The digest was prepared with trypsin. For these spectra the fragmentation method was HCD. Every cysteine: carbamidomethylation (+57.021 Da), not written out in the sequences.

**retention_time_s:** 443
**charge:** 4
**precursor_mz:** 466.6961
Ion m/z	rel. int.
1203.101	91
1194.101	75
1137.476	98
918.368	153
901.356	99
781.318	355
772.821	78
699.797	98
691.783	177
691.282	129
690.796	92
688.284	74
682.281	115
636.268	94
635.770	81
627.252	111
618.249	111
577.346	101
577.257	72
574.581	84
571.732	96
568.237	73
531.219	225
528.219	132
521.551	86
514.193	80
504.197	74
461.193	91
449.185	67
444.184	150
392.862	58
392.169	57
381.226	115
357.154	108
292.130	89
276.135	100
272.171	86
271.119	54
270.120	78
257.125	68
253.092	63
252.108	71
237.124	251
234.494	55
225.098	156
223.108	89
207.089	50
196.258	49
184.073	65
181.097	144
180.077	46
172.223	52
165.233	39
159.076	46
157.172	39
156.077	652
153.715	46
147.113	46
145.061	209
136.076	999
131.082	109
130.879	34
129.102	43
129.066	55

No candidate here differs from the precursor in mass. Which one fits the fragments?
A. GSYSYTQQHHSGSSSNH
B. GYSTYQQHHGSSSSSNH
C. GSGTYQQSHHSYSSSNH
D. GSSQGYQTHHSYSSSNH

Answer: C
Matched b and y ions per candidate: 6 for A, 6 for B, 12 for C and 9 for D.

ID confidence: 99%
Peak annotations: 131.08 internal-GT-CO, 136.08 Imm-Y, 145.06 b_2, 156.08 y_1, 159.08 internal-GT, 184.07 b_3-H2O, 207.09 internal-SH-H2O, 225.10 internal-SH, 252.11 y_2-H2O, 253.09 y_2-NH3, 257.13 internal-QQ, 270.12 y_2, 292.13 internal-YQ, 357.15 y_3, 444.18 y_4, 514.19 y_5-NH3, 528.22 y_9++, 531.22 y_5, 571.73 y_10++, 627.25 y_11-NH3++, 635.77 y_11++, 636.27 y_11++ iso1, 690.80 y_12-H2O++, 691.28 y_12-NH3++, 691.78 y_12-NH3++ iso1, 699.80 y_12++, 772.82 y_13-NH3++, 781.32 y_7, 901.36 y_8-NH3, 918.37 y_8